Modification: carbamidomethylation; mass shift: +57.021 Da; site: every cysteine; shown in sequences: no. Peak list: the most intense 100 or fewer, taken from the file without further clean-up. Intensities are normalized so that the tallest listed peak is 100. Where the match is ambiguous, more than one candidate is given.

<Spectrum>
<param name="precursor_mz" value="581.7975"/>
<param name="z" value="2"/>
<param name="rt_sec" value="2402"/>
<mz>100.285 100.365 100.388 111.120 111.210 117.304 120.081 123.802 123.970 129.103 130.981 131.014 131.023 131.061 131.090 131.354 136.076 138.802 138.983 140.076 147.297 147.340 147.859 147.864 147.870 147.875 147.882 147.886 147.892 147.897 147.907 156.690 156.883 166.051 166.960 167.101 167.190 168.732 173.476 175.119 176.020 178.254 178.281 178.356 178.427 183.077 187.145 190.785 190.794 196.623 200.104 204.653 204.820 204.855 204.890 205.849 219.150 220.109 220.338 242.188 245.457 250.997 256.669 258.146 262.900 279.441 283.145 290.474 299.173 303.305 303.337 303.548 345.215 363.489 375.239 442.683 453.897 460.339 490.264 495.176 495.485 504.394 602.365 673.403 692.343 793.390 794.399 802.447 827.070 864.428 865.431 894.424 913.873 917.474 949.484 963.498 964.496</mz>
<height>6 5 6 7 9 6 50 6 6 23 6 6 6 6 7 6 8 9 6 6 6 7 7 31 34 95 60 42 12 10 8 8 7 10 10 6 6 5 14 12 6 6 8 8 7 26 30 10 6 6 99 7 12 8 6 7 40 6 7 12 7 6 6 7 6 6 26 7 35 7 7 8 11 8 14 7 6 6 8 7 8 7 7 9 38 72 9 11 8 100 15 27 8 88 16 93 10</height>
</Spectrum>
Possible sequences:
* AQVATAMDSLR (0.99)
Modified residues: none
Monoisotopic mass: 1161.5812 Da
Bond coverage: 7 of 10
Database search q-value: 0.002
Specificity: one end was not made by the enzyme
Residues whose order the peaks leave open: A1-Q2, A6-M7, S9-L10
Labelled peaks: 175.119 y1+ | 183.077 b2-NH3+ | 200.104 b2+ | 299.173 b3+ | 375.239 y3+ | 490.264 y4+ | 692.343 y6+ | 793.390 y7+ | 794.399 y7+ isotope | 864.428 y8+ | 865.431 y8+ isotope | 963.498 y9+ | 964.496 y9+ isotope

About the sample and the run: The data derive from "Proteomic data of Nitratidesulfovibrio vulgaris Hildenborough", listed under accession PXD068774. Biological source: Nitratidesulfovibrio vulgaris str. Hildenborough. Recorded for this sample: strain: Hildenborough DSM 644; material: whole cell pellet; treatment: no sulfamethoxazole; dose: 0 µM; medium: hydrogen, acetate, sulfate; time: day 31, late stationary phase; extract: tryptic digest of crude extract. Enzyme used for proteolysis: trypsin. Mass spectrometer: Orbitrap Fusion. Fragmentation method: HCD.